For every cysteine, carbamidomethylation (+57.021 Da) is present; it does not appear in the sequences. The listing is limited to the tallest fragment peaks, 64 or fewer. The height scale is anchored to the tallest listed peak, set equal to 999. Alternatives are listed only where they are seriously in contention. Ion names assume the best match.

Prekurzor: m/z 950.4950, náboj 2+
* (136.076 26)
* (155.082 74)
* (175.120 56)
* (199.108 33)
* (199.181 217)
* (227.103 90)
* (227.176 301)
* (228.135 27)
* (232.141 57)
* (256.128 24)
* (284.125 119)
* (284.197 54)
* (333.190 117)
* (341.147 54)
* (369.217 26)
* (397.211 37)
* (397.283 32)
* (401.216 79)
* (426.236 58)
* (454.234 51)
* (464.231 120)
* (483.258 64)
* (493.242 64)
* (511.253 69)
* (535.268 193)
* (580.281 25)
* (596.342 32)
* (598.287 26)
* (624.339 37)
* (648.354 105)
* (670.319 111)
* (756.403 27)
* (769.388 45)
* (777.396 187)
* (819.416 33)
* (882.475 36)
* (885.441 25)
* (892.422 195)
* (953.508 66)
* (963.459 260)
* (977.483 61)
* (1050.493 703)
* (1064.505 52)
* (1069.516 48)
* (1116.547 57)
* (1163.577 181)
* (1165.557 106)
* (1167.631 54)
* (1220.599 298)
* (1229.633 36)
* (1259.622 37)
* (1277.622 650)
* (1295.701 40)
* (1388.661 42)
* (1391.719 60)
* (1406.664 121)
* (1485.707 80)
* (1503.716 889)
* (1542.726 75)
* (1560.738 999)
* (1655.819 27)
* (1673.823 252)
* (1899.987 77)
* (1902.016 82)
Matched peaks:
- y1 +R, 175.120
- y2 +G, 232.141
- y3 +T, 333.190
- y4 +M, 464.231
- y5 +A, 535.268
- y6 +I, 648.354
- y7 +E, 777.396
- y8 +D, 892.422
- y9 +A, 963.459
- y10 +S, 1050.493
- y11 +L, 1163.577
- y12 +G, 1220.599
- y13 +G, 1277.622
- y14 +E, 1406.664
- y15 +P, 1503.716
- y16 +G, 1560.738
- y17 +I, 1673.823
- b2 +LL, 227.176
- b4 +IG, 397.283
- y14-H2O, 1388.661
- y15-H2O, 1485.707
- y16-H2O, 1542.726
- y17-H2O, 1655.819
- y18-NH3²⁺, 885.441
- a2, 199.181
- precursor, 1899.987
- GP internal, 155.082
- PE-CO internal, 199.108
- PE internal, 227.103
- GGL internal, 228.135
- GPE internal, 284.125
- LIG internal, 284.197
- GPEG internal, 341.147
- IGPE internal, 397.211
- PEGGL internal, 454.234
Best match: LLIGPEGGLSADEIAMTGR [very high]
Molecular formula: C81H138N22O28S; Monoisotopic mass: 1898.9772 Da; Bond coverage: 17 of 18; From protein: Ribosomal RNA small subunit methyltransferase E (rsmE, A0A7H8UKR2); Measured neutral mass: 1898.975 Da; Order not fixed by the main ion series: none

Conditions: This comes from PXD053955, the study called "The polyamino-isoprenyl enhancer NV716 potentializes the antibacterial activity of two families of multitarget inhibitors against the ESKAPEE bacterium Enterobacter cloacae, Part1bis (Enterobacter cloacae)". The sample was sourced from Enterobacter cloacae. The proteins underwent trypsin digestion. Acquisition was done on Q Exactive Plus. Processing: isotope clusters collapsed and converted to charge 1; other peaks left as measured.